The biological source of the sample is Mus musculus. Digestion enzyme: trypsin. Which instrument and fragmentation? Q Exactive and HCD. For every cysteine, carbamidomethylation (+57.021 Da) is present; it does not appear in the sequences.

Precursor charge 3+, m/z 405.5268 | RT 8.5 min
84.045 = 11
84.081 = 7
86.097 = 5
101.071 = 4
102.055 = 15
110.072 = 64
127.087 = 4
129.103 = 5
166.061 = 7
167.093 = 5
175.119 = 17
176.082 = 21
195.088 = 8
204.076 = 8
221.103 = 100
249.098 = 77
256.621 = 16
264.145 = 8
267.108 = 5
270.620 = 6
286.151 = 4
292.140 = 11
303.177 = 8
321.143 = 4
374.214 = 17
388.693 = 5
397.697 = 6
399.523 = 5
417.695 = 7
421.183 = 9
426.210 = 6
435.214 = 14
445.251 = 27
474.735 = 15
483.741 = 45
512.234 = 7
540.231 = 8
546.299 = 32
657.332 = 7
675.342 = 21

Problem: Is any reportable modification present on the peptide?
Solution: Yes; cyclisation to pyroglutamate on the N-terminus.

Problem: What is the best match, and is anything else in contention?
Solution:
1. [Gln->pyro-Glu]-QHPGHETAAQR [very strong]

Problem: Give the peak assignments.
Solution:
| m/z | ion |
|---|---|
| 175.119 | y(1) |
| 303.177 | y(2) |
| 374.214 | y(3) |
| 445.251 | y(4) |
| 546.299 | y(5) |
| 675.342 | y(6) |
| 435.214 | y(8)++ |
| 483.741 | y(9)++ |
| 249.098 | b(2) |
| 540.231 | b(5) |
| 270.620 | b(5)++ |
| 421.183 | b(8)++ |
| 286.151 | y(2)-NH3 |
| 657.332 | y(6)-H2O |
| 397.697 | y(7)-H2O++ |
| 426.210 | y(8)-H2O++ |
| 474.735 | y(9)-H2O++ |
| 84.045 | a(1) |
| 221.103 | a(2) |
| 512.234 | a(5) |
| 399.523 | prec-H2O+++ |
| 167.093 | int. GH-CO |
| 195.088 | int. GH |
| 267.108 | int. HE |
| 292.140 | int. HPG |
| 101.071 | Imm-Q |
| 102.055 | Imm-E |
| 110.072 | Imm-H |

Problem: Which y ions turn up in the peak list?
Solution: y1, y2, y3, y4, y5, y6, y8 and y9.

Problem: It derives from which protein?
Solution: Inosine-5'-monophosphate dehydrogenase (Impdh1, F7DEU6), residues 33 to 43.

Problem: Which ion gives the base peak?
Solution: At m/z 221.103 the ion is a(2), which denotes the first 2 residues (QH), charge 1+, minus CO.